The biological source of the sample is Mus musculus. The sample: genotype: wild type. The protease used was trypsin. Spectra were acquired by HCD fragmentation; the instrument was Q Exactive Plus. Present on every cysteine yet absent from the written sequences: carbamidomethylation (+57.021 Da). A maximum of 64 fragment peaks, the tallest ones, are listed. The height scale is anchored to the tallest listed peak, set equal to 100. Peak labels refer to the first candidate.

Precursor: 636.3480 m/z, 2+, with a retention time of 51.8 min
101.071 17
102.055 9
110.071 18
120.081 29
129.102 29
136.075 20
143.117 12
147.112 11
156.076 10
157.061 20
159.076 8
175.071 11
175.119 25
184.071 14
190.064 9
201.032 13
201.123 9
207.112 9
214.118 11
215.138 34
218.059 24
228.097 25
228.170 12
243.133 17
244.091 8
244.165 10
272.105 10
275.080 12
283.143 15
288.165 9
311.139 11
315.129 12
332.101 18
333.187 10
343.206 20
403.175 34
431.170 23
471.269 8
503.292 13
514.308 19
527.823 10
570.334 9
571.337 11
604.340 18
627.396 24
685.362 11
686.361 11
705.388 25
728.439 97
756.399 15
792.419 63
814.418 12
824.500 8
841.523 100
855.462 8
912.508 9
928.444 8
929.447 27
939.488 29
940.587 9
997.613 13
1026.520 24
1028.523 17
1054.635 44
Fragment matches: 841.523 -> y7, 728.439 -> y6, 1054.635 -> y10, 403.175 -> a5, 129.102 -> y1-H2O, 627.396 -> y5, 218.059 -> b2, 431.170 -> b5, 514.308 -> y4, 332.101 -> b4, 1028.523 -> b10, 997.613 -> y9, 275.080 -> b3, 147.112 -> y1, 214.118 -> GGV internal, 244.165 -> y2, 527.823 -> y10^2, 190.064 -> a2, 940.587 -> y8, 824.500 -> y7-NH3
Best hit: GCGGVITLNRPK
Match confidence: 99%
Precursor error: -0.1 ppm | Bond coverage: 9 of 11 | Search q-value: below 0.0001 | From protein: 3-hydroxyisobutyryl-CoA hydrolase, mitochondrial (Hibch, Q8QZS1) | Measured neutral mass: 1270.681 Da
Likely interfering peptide: SSASFSTTAVSAR/2 at m/z 636.32, with 175.071 -> b2, 175.119 -> y1, 333.187 -> y3, 503.292 -> y5, 604.340 -> y6, 705.388 -> y7, 792.419 -> y8, 939.488 -> y9, 1026.520 -> y10